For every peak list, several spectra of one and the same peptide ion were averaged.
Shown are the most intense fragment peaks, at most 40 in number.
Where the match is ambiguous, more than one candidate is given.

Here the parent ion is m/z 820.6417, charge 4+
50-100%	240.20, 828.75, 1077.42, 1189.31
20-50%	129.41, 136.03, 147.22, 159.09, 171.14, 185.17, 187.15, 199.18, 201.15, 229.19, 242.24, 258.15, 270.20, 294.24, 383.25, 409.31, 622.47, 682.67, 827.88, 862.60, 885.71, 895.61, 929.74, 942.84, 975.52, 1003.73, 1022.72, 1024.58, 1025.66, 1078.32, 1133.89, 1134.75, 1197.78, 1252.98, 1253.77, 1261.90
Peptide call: GTVVEGTIQQLFEGHHMN[Deamidated]YIEC[Carbamidomethyl]INVDFK
ID confidence: 90%
Modified residues: deamidation on N18 and carbamidomethylation on C22 | Molecular formula: C145H219N37O46S2 | Calculated monoisotopic mass: 3278.5376 Da | Share of listed intensity explained: 49% | Bonds covered: 12 of 27 | Stretches of unproven order: G1-T2, E5-Q9, F12-I20, C22-I23, N24-V25
Explained peaks:
ion	m/z
b3-H2O	240.20
y19-H2O^2+	1189.31
y17^2+	1077.42
y2	294.24
b2	159.09
y8	1024.58
y18^2+	1133.89
y5	622.47
y7	895.61
imm(Y)	136.03
y24^3+	975.52
b9	885.71
b3	258.15
y3	409.31
y1	147.22
y8 M+1	1025.66

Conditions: Sampled organism(s): Zea mays. The fragments were produced by HCD. MS2 resolution: low (0.5 m/z tolerance).